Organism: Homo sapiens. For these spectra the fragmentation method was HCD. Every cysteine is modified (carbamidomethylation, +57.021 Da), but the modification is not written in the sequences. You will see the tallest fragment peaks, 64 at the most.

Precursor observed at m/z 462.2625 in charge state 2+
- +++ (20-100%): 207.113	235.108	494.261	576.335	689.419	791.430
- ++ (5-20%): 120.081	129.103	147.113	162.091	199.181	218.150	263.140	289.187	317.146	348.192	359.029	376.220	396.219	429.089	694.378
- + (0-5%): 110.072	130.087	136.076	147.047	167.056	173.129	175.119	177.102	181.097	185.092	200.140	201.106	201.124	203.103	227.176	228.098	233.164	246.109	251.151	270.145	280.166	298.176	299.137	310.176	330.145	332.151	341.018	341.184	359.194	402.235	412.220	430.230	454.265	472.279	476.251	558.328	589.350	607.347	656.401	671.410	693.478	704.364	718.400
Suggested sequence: SFILSSAAK (confidence 99%)
PTMs: none | Mass error: -2.1 ppm | Cleavages seen: 6 of 8 | Source protein: COMM domain-containing protein 4 (COMMD4, Q9H0A8) | Neutral mass: 922.510 Da | Residues the ladder does not order: S1-F2, L4-S5
Explained peaks: 120.081: Imm-F; 129.103: y1-H2O+; 130.087: y1-NH3+; 147.113: y1+; 199.181: int(IL-CO); 200.140: y2-H2O+; 201.124: y2-NH3+; 207.113: a2+; 218.150: y2+; 227.176: int(IL); 228.098: int(SSA-H2O); 235.108: b2+; 246.109: int(SSA); 289.187: y3+; 317.146: int(SSAA); 348.192: b3+; 359.194: y4-NH3+; 376.220: y4+; 558.328: y6-H2O+; 576.335: y6+; 671.410: y7-H2O+; 689.419: y7+